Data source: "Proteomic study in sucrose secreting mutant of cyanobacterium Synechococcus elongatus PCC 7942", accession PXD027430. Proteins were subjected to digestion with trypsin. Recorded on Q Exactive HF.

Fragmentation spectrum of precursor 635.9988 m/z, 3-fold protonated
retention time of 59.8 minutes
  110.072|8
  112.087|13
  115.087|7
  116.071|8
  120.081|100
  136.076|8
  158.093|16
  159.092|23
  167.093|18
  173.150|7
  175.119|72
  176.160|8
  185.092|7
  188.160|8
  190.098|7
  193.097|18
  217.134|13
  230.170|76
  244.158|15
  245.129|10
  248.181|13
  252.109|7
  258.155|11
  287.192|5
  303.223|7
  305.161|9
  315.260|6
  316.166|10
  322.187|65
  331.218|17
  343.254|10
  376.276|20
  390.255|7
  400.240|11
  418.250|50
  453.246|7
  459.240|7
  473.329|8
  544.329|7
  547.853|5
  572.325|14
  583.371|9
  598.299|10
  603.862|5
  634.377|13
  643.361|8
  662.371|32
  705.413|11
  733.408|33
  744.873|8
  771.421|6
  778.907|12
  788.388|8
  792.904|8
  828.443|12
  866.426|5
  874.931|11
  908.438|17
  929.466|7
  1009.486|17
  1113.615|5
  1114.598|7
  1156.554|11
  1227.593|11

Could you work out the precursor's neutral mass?
1904.975 Da, found by subtracting 1.00728 from the m/z and multiplying the difference by 3.

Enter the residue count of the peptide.
It contains 14 residues.

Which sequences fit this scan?
(tmt)-TSPFAFTGNRFEFR (prob. 0.99)

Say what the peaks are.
{"112.087": "imm. R-NH3", "120.081": "imm. F", "158.093": "y1-NH3", "175.119": "y1", "185.092": "int. SP", "217.134": "int. PF-CO", "230.170": "whole tag", "245.129": "int. PF", "303.223": "a1", "305.161": "y2-NH3", "316.166": "int. PFA", "322.187": "y2", "331.218": "b1", "390.255": "a2", "400.240": "b2-H2O", "418.250": "b2", "598.299": "y4", "634.377": "a4", "662.371": "b4", "705.413": "a5", "733.408": "b5", "744.873": "y12++", "788.388": "y13++", "792.904": "b12++", "908.438": "y7-NH3", "1009.486": "y8-NH3", "1156.554": "y9-NH3", "1227.593": "y10-NH3"}

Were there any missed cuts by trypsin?
After R10; 1 in total.

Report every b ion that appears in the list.
b1, b2, b4, b5 and b12.

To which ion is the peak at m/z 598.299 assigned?
Ion y4 is the peak at m/z 598.299: the last 4 residues (FEFR), charge 1+.

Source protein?
Glutamate-ammonia ligase, glutamine synthetase type III (Synpcc7942_0169, Q31RW8), residues 464 to 477; the same sequence is also encoded elsewhere (other genes: 1).